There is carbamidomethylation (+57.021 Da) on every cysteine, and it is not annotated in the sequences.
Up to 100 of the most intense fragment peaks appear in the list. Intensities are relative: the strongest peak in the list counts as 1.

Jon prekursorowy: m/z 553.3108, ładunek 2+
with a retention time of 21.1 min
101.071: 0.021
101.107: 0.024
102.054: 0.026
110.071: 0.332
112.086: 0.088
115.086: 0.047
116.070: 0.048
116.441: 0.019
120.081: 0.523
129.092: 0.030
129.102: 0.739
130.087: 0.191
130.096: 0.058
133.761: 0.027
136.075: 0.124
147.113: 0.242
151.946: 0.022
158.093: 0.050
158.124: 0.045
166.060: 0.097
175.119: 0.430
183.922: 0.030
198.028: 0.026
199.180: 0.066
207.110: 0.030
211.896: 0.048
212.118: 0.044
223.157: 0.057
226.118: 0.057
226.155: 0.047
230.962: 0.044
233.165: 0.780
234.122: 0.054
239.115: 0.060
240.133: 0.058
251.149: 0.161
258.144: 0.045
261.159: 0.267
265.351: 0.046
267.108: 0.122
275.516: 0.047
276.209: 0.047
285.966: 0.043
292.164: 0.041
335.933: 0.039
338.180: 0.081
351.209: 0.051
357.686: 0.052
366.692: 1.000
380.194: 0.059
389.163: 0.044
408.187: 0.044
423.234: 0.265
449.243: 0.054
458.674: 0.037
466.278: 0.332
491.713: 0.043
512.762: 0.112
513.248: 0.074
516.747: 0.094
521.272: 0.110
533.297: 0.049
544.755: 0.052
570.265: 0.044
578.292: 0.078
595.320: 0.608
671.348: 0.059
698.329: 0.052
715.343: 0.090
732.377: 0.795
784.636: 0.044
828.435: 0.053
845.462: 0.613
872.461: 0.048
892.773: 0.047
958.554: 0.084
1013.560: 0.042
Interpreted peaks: 101.107 is Imm-K; 102.054 is Imm-E; 110.071 is Imm-H; 112.086 is Imm-R-NH3; 120.081 is Imm-F; 136.075 is Imm-Y; 158.093 is y1-NH3+; 175.119 is y1+; 223.157 is int(IH-CO); 233.165 is a2+; 239.115 is int(HE-CO); 240.133 is int(EK-H2O); 251.149 is int(IH); 258.144 is int(EK); 261.159 is b2+; 267.108 is int(HE); 292.164 is int(KY); 338.180 is y2+; 357.686 is y5-H2O++; 366.692 is y5++; 380.194 is int(IHE); 423.234 is y6++; 466.278 is y3+; 578.292 is y4-NH3+; 595.320 is y4+; 732.377 is y5+; 828.435 is y6-NH3+; 845.462 is y6+; 958.554 is y7+
Candidate: FIIHEKYR - very strong, 99%
Modified residues: none
Elemental formula: C53H80N14O12
Calculated mass: 1104.6080 Da
Matched intensity: 68%
Bond coverage: 7 of 7

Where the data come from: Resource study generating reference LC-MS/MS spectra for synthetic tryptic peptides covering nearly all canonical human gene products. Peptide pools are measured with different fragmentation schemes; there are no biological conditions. The sample: run type: standard. Peptides were fragmented with HCD. These are synthetic peptides, not a digest.